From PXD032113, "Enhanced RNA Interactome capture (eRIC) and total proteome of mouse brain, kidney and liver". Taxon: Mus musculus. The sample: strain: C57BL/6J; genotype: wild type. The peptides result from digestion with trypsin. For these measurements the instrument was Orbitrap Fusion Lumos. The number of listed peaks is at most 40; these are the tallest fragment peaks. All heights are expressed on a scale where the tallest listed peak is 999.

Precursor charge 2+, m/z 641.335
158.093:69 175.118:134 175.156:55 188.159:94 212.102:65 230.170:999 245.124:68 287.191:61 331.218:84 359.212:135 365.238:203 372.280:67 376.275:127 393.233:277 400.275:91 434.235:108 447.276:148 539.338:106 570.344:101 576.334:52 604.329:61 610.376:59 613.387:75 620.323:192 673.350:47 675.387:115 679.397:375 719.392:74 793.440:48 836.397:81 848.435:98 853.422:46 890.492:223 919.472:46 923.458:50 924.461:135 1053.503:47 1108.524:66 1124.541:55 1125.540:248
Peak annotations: 175.118: y1 +R, 434.235: y4 +ATS, 923.458: y8, 359.212: b1 +(tmt)-E, 620.323: b3 +AW(kyn), 719.392: b4 +V, 848.435: b5 +E, 919.472: b6 +A, 158.093: y1-NH3, 245.124: y2-NH3, 331.218: a1, 230.170: cleaved tag
Best candidate: (tmt)-EAW(kyn)VEATSR
Confidence: good
Other candidates: none in contention
Matched intensity: 40% | Cleavages seen: 6 of 8 | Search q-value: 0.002 | Protein: DNA topoisomerase 3-beta-1 (Top3b, Q9Z321) | Residues: 282-290 | Organism: Mus musculus | Neutral mass: 1280.655 Da